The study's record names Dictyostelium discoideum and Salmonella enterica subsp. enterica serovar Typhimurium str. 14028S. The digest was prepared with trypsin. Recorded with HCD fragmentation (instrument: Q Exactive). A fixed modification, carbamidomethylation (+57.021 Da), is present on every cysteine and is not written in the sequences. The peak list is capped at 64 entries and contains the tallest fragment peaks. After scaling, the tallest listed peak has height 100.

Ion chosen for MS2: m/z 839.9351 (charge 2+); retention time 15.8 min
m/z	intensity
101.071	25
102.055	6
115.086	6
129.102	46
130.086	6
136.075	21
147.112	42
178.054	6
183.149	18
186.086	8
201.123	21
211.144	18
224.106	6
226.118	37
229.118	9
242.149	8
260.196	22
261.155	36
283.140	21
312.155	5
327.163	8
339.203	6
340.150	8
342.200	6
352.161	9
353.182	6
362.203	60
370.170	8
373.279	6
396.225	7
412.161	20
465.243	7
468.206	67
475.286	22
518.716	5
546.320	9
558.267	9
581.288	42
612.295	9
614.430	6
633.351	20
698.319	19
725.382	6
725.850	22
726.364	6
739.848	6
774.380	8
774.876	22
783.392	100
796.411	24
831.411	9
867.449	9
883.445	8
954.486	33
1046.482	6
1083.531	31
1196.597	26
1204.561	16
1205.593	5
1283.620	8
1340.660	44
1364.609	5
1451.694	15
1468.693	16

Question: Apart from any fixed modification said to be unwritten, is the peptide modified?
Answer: No reportable modification.

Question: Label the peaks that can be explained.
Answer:
147.112 y_1
261.155 y_2
362.203 y_3
475.286 y_4
546.320 y_5
633.351 y_6
796.411 y_7
867.449 y_8
954.486 y_9
1083.531 y_10
1196.597 y_11
1340.660 y_13
783.392 y_15 2+
211.144 b_2
339.203 b_3
396.225 b_4
725.382 b_7
883.445 b_9
1204.561 b_12
129.102 y_1-H2O
130.086 y_1-NH3
1451.694 y_14-NH3
725.850 y_14-H2O 2+
726.364 y_14-NH3 2+
774.380 y_15-H2O 2+
774.876 y_15-NH3 2+
465.243 b_5-H2O
183.149 a_2
831.411 parent-NH3 2+
186.086 int. QG
201.123 int. SL
226.118 int. PQ
283.140 int. PQG
370.170 int. PQGS
612.295 int. PQGSLE
101.071 Q immonium
102.055 E immonium
136.075 Y immonium

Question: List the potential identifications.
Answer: LPQGSLESAYSAITNK
ID confidence: near certain

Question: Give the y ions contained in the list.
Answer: y1, y2, y3, y4, y5, y6, y7, y8, y9, y10, y11, y13 and y15.